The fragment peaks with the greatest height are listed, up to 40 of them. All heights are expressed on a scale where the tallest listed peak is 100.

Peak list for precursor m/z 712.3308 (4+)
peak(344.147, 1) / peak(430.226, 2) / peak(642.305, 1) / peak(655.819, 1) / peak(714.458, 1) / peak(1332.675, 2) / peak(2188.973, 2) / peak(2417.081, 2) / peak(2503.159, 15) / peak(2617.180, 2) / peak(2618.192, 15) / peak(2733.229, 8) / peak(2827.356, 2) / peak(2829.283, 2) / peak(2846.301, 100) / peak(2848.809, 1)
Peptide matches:
1. IDDPTDSKPEDWDK(+86.04)PEHIPDPDAK (0.35)
Measured neutral mass: 2845.294 Da
Fragment assignments:
430.226,y4
642.305,y6
1332.675,y11
2503.159,y21
2618.192,y22
2733.229,y23
344.147,b3
2417.081,b20
2846.301,precursor

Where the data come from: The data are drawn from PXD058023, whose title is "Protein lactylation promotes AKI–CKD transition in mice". Sample origin: Mus musculus. Recorded for this sample: material: kidney. Enzyme: trypsin. Measurements were performed with timsTOF Pro as the instrument. Note that fragments of known charge are reported as if singly charged.